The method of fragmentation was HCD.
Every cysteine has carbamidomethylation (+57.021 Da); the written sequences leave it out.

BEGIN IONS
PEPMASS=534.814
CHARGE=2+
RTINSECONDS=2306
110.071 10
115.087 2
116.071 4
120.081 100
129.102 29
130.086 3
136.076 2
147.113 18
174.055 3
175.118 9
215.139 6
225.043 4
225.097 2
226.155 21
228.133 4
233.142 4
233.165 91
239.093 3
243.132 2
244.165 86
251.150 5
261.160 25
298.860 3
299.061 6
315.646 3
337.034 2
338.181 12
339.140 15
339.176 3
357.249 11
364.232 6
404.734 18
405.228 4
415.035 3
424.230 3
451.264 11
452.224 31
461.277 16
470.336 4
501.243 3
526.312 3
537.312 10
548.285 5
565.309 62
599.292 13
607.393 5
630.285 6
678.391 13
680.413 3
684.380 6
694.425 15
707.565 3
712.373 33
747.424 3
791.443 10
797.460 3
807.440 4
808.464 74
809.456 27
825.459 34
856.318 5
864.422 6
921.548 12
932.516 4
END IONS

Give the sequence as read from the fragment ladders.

Precursor neutral mass is 1067.613 Da (m/z 534.814, charge state 2+).

Stepping through the y ions from the C-terminus, beginning from water plus a proton (19.018):
y1 147.113: +128.095 = K
y2 244.165: +97.052 = P
y3 357.249: +113.084 = L/I
y4 470.336: +113.087 = L/I
y5 607.393: +137.057 = H
y6 694.425: +87.032 = S
y7 808.464: +114.039 = N
y8 921.548: +113.084 = L/I
Taking the last y ion from MH+ leaves 147.07 = F

b series, N-terminal residue first, counted from a proton (1.007):
b2 261.160: +260.153 = a gap consistent with F + L/I
b? 599.292: +338.132 = an unresolved gap
b? 712.373: +113.081 = L/I
b? 825.459: +113.086 = L/I
Spacing between the final b ion and MH+ minus water: 225.15 = a gap consistent with K + P

Match = FLNSHLLPK, mass (calc.) = 1067.613 Da. Caveat: nothing in these steps tells L from I.

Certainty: secure, 99%
Ions assigned: 120.081: F immonium | 233.165: a2 | 244.165: y2 | 808.464: y7 | 825.459: b7 | 712.373: b6 | 452.224: internal-LNSH | 129.102: y1-H2O | 261.160: b2 | 226.155: y2-H2O | 147.113: y1 | 404.734: y7(2+) | 461.277: y8(2+) | 694.425: y6 | 339.140: internal-NSH | 599.292: b5 | 921.548: y8 | 338.181: internal-SHL | 357.249: y3 | 451.264: internal-SHLL | 110.071: H immonium | 791.443: y7-NH3 | 684.380: a6 | 364.232: internal-HLL | 251.150: internal-HL | 607.393: y5 | 228.133: internal-LN | 470.336: y4 | 807.440: b7-H2O | 130.086: y1-NH3 | 797.460: a7 | 225.097: internal-SH